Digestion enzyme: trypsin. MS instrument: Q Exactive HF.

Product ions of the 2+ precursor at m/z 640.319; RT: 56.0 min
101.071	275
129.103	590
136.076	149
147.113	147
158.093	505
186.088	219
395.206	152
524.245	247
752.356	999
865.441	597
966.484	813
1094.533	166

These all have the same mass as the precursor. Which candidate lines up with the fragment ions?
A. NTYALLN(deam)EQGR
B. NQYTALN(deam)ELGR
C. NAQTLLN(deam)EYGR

C, NAQTLLN(deam)EYGR.

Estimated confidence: secure
Annotation: y3 395.206, y4 524.245, y6 752.356, y7 865.441, y8 966.484, y9 1094.533, b2 186.088, a2 158.093, immonium Q 101.071, immonium Y 136.076